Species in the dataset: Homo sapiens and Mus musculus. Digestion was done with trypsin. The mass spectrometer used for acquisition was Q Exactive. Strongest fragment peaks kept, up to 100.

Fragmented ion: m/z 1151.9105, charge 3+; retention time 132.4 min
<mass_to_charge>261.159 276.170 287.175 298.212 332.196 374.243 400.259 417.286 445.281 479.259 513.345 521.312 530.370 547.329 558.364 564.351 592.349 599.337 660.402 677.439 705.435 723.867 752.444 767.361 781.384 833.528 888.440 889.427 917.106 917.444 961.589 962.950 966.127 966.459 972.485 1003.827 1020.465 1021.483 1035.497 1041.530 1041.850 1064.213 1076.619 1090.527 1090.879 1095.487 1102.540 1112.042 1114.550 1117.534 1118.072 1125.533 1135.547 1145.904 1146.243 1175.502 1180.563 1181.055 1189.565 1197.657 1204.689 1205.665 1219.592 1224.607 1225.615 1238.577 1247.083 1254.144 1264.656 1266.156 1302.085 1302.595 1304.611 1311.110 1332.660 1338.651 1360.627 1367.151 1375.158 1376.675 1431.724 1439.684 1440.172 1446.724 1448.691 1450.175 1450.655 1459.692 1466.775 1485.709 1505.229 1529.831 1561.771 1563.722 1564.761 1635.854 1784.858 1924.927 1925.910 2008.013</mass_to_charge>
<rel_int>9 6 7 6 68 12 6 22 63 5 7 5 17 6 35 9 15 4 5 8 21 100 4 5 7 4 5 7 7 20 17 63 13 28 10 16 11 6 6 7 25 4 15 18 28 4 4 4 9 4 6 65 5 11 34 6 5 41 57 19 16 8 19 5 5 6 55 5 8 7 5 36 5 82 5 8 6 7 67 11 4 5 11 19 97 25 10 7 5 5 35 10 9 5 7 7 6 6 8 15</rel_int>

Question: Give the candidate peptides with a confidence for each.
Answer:
- LAFLLFKQDQPIDFSEDARPSPC(cam)YQLAQR | 0.99

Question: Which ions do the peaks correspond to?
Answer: 1035.497 [y8] | 1219.592 [y10] | 1446.724 [y12] | 723.867 [y12^2] | 1561.771 [y13] | 781.384 [y13^2] | 889.427 [y15^2] | 1924.927 [y16] | 962.950 [y16^2] | 1020.465 [y17^2] | 1125.533 [y19^2] | 1189.565 [y20^2] | 1247.083 [y21^2] | 1311.110 [y22^2] | 1375.158 [y23^2] | 1448.691 [y24^2] | 1505.229 [y25^2] | 332.196 [b3] | 445.281 [b4] | 558.364 [b5] | 705.435 [b6] | 833.528 [b7] | 961.589 [b8] | 1076.619 [b9] | 1204.689 [b10] | 1529.831 [b13] | 2008.013 [b17] | 1118.072 [b19^2] | 1338.651 [b23^2] | 1180.563 [y20-H2O^2] | 1181.055 [y20-NH3^2] | 1238.577 [y21-NH3^2] | 1302.085 [y22-H2O^2] | 1302.595 [y22-NH3^2] | 1439.684 [y24-H2O^2] | 1440.172 [y24-NH3^2] | 417.286 [a4] | 530.370 [a5] | 677.439 [a6] | 1145.904 [prec-H2O^3] | 1146.243 [prec-NH3^3] | 261.159 [internal-FL] | 276.170 [internal-FK] | 374.243 [internal-FLL] | 521.312 [internal-FLLF]

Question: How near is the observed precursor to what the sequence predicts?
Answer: Computed m/z 1151.9135, giving -2.6 ppm error.

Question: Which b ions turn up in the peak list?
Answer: b3, b4, b5, b6, b7, b8, b9, b10, b13, b17, b19 and b23.

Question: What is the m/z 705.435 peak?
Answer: mz=705.435; ion=b6; description=the first 6 residues (LAFLLF), charge 1+